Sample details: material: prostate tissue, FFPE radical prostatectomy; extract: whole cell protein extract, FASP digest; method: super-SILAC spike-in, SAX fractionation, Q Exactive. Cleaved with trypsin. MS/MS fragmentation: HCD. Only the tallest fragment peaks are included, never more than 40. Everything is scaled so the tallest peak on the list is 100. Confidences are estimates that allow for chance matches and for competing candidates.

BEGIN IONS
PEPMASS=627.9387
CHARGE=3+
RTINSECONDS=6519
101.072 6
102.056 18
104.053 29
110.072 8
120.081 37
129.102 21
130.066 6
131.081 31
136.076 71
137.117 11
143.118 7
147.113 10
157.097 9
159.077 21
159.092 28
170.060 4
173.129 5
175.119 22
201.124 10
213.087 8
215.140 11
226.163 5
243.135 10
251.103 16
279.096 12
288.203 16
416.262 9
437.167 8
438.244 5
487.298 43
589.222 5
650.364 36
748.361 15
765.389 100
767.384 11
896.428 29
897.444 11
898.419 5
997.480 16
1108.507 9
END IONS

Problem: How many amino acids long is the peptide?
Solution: 16 residues in total.

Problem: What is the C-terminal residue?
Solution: Residue: arginine (R).

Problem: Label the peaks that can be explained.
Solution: 175.119: y1 +R, 288.203: y2 +I, 416.262: y3 +Q, 487.298: y4 +A, 650.364: y5 +Y, 765.389: y6 +N(+0.98), 896.428: y7 +M, 997.480: y8 +T, 159.077: b2 +SA, 437.167: b4 +YD, 748.361: y6-NH3, 1108.507: y9-H2O, 131.081: a2, 251.103: int. YD-CO, 279.096: int. YD, 101.072: Q immonium, 102.056: E immonium, 104.053: M immonium, 136.076: Y immonium

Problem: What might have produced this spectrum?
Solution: SAYDSTMETMN(+0.98)YAQIR [high]

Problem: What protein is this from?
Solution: ATP-citrate synthase (ACLY, P53396), residues 577 to 592.